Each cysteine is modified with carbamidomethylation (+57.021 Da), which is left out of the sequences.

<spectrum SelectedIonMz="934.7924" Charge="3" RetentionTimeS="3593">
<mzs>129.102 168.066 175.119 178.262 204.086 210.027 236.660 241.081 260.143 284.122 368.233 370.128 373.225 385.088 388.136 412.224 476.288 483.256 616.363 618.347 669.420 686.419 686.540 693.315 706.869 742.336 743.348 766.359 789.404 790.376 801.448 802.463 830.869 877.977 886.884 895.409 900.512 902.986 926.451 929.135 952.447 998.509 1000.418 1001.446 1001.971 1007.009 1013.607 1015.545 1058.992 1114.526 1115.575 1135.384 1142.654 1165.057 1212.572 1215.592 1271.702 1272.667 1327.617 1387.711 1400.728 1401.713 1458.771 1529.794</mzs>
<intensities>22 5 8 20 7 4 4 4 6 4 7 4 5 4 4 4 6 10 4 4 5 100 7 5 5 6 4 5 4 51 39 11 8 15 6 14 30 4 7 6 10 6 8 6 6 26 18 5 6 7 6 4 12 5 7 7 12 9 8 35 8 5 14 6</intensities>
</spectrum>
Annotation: 686.419 -> y6, 790.376 -> b8, 801.448 -> y7, 900.512 -> y8, 1007.009 -> y17^2, 1013.607 -> y9, 895.409 -> b16^2, 1142.654 -> y10, 1271.702 -> y11, 1400.728 -> y12, 175.119 -> y1, 830.869 -> b15^2, 1215.592 -> y22^2, 260.143 -> b2, 1058.992 -> b19^2, 929.135 -> p-NH3^3, 886.884 -> b16-NH3^2, 998.509 -> b10-NH3, 476.288 -> y4, 1529.794 -> y13, 1165.057 -> y21^2, 766.359 -> b14^2, 373.225 -> b3, 693.315 -> b13-NH3^2, 370.128 -> int EEE-H2O, 388.136 -> int EEE
Best hit: KMLTGSGDPKEEEEEELVDPLTTVR
Probability: 0.99
Calculated mass: 2801.3641 Da
Mass error: -3.1 ppm
Intensity explained: 57%
Bonds covered: 14 of 24
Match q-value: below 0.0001
From protein: Cytochrome b-c1 complex subunit 6, mitochondrial (Uqcrh, P99028)
Protein positions: 8-32
Neutral mass: 2801.355 Da
Stretches of unproven order: K1-M2, G5-D8, P9-E12, P20-L21, T22-V24

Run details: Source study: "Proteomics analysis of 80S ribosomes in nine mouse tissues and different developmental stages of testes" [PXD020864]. The sample is from Mus musculus. Sample details: material: kidney; time: adult; extract: 80S ribosome (monosome) proteins. The protein sample was treated with trypsin for digestion. Measured on Orbitrap Fusion Lumos (HCD).